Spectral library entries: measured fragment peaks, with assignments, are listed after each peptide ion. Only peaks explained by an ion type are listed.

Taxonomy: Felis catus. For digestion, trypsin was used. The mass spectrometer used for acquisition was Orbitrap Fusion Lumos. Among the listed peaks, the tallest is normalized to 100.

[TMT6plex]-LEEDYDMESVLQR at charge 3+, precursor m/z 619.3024
102.055=11 (immonium E)
104.052=19 (immonium M)
136.075=80 (immonium Y)
175.118=25 (y1)
230.170=40 (cleaved tag)
242.150=5 (LQ internal)
251.102=4 (DY-CO internal)
261.090=6 (ME internal)
279.097=8 (DY internal)
286.150=8 (y2-NH3)
303.177=12 (y2)
343.254=13 (b1)
399.234=5 (y3-NH3)
416.261=25 (y3)
472.296=19 (b2)
515.330=14 (y4)
601.340=16 (b3)
602.360=67 (y5)
713.392=10 (y6-H2O)
716.365=85 (b4)
731.404=46 (y6)
851.433=5 (a5)
862.443=20 (y7)
879.426=11 (b5)
977.468=12 (y8)
994.454=100 (b6)
1125.492=8 (b7)
1323.555=4 (b9-H2O)
How sure: very strong, 99%

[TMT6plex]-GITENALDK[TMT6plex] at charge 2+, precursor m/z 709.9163
230.169=100 (cleaved tag)
287.191=18 (b1)
372.280=17 (a2)
376.275=84 (y1)
400.275=18 (b2)
473.327=10 (a3)
491.301=14 (y2)
501.322=9 (b3)
604.385=11 (y3)
630.364=23 (b4)
675.424=12 (y4)
700.911=22 (parent-H2O^2+)
701.404=30 (parent-NH3^2+)
744.406=23 (b5)
787.448=6 (a6)
789.463=19 (y5)
815.444=19 (b6)
918.508=9 (y6)
928.527=14 (b7)
1019.553=27 (y7)
1043.554=53 (b8)
How sure: very strong, 99%

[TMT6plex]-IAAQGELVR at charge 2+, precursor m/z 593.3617
101.071=8 (immonium Q)
158.092=12 (y1-NH3)
175.118=42 (y1)
230.170=100 (cleaved tag)
257.161=6 (y2-NH3)
315.259=16 (a1)
343.254=26 (b1)
387.272=8 (y3)
414.291=10 (b2)
485.329=9 (b3)
613.382=12 (b4)
670.409=8 (b5)
772.432=8 (y7)
799.453=35 (b6)
843.464=28 (y8)
912.535=19 (b7)
How sure: very strong, 99%

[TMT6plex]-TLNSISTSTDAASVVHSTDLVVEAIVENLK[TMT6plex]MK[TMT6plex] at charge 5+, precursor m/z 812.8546
110.071=13 (immonium H)
229.118=16 (DL internal)
230.169=25 (cleaved tag)
376.275=76 (y1)
546.350=16 (y5^2+)
558.343=23 (b3)
610.876=45 (y6^2+)
645.375=51 (b4)
660.410=46 (y7^2+)
716.950=51 (y8^2+)
752.467=32 (y9^2+)
758.458=25 (b5)
816.988=61 (y10^2+)
845.494=15 (b6)
866.523=47 (y11^2+)
1001.505=13 (b18^2+)
1059.030=100 (b19^2+)
1101.605=15 (y27^3+)
1115.575=54 (b20^2+)
1165.105=40 (b21^2+)
1192.688=13 (y17^2+)
1279.158=15 (b23^2+)
How sure: very strong, 99%

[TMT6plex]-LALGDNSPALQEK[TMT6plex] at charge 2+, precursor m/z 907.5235
230.170=100 (cleaved tag)
315.259=38 (a1)
343.254=40 (b1)
376.276=40 (y1)
414.291=59 (b2)
505.318=28 (y2)
527.375=25 (b3)
633.378=51 (y3)
699.423=40 (b5)
746.462=25 (y4)
813.470=32 (b6)
817.498=11 (y5)
899.016=29 (parent-NH3^2+)
900.499=32 (b7)
914.552=67 (y6)
1068.589=22 (b9)
1115.630=26 (y8)
1181.672=30 (b10)
1212.640=12 (y9-H2O)
1287.673=28 (y10)
1400.763=20 (y11)
1471.793=22 (y12)
How sure: very strong, 99%